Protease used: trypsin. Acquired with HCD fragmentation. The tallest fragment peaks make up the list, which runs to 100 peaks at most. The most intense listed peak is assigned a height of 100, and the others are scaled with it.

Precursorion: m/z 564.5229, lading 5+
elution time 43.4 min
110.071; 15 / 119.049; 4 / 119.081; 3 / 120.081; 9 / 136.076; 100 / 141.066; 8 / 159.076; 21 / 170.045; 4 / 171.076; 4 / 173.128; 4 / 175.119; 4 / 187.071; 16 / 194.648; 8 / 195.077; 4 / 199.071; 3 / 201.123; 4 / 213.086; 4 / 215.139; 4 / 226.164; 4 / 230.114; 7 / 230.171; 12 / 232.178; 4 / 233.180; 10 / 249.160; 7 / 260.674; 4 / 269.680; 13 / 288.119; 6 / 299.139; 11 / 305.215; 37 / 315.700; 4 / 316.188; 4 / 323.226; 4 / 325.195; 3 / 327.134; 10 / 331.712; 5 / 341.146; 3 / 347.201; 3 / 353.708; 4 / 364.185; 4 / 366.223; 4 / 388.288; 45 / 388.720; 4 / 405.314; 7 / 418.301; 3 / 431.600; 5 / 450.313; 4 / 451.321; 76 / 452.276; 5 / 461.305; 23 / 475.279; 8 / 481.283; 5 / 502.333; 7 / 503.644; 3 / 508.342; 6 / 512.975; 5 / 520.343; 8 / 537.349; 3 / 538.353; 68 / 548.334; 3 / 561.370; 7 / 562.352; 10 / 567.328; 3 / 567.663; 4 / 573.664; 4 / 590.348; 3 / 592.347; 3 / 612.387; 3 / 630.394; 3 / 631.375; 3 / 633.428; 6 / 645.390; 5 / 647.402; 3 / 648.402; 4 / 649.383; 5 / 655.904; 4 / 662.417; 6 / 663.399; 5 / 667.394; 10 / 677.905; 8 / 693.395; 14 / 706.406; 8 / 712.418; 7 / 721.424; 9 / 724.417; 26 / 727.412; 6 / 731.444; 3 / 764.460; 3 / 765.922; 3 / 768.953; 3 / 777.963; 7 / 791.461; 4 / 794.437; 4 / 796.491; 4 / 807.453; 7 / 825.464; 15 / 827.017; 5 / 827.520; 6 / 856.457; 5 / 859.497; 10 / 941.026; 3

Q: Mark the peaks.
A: 451.321 (y1); 226.164 (y1++); 538.353 (y2); 269.680 (y2++); 667.394 (y3); 724.417 (y4); 825.464 (y5); 693.395 (b3); 347.201 (b3++); 794.437 (b4); 677.905 (b6++); 452.276 (b6+++); 721.424 (b7++); 481.283 (b7+++); 777.963 (b8++); 859.497 (b9++); 941.026 (b10++); 520.343 (y2-H2O); 260.674 (y2-H2O++); 649.383 (y3-H2O); 325.195 (y3-H2O++); 706.406 (y4-H2O); 353.708 (y4-H2O++); 807.453 (y5-H2O); 388.720 (b4-H2O++); 712.418 (b7-H2O++); 768.953 (b8-H2O++); 141.066 (int TG-H2O); 159.076 (int TG); 173.128 (int SI-CO); 187.071 (int GE); 201.123 (int SI); 215.139 (int IT); 230.114 (int TQ); 288.119 (int TGE); 299.139 (int YY-CO); 327.134 (int YY); 364.185 (int SIY); 561.370 (int QK[TMTpro]); 562.352 (int K[TMTpro]E); 630.394 (int QK[TMTpro]S-H2O); 633.428 (int K[TMTpro]SI); 645.390 (int K[TMTpro]ET-H2O); 648.402 (int QK[TMTpro]S); 662.417 (int TQK[TMTpro]); 663.399 (int K[TMTpro]ET); 791.461 (int K[TMTpro]ETQ); 796.491 (int K[TMTpro]SIY); 136.076 (Imm-Y); 305.215 (tag ion)

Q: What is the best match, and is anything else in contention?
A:
1. MK[TMTpro]ETQK[TMTpro]SIYYITGESK[TMTpro] | 0.99

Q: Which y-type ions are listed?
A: y1, y2, y3, y4 and y5.